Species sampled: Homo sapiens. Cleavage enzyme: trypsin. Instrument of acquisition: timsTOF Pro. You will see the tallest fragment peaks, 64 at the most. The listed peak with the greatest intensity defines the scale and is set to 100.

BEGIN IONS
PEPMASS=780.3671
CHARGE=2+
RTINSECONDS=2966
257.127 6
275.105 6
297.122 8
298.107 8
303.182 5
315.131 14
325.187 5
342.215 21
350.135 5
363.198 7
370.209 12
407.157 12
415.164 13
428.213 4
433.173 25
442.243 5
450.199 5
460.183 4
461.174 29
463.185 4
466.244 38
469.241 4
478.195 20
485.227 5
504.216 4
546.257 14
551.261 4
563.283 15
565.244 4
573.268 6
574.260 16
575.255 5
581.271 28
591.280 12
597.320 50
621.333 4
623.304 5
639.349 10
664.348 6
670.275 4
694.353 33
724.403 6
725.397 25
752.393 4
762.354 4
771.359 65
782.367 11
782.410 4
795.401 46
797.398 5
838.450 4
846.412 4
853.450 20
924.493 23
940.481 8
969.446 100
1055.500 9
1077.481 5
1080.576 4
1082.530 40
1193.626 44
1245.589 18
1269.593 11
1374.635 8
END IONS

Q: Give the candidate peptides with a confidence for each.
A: QGEYIC[Propionamide]TLDYQR
How sure: 0.99

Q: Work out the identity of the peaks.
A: 303.18 is y(2), 466.24 is y(3), 581.27 is y(4), 694.35 is y(5), 795.40 is y(6), 969.45 is y(7), 485.23 is y(7)^2, 1082.53 is y(8), 1245.59 is y(9), 623.30 is y(9)^2, 1374.64 is y(10), 315.13 is b(3), 478.20 is b(4), 591.28 is b(5), 297.12 is b(3)-18, 298.11 is b(3)-17, 460.18 is b(4)-18, 461.17 is b(4)-17, 573.27 is b(5)-18, 574.26 is b(5)-17, 450.20 is a(4), 563.28 is a(5), 771.36 is p-18^2, 350.14 is internal GEY, 407.16 is internal DYQ, 504.22 is internal C[Propionamide]TLD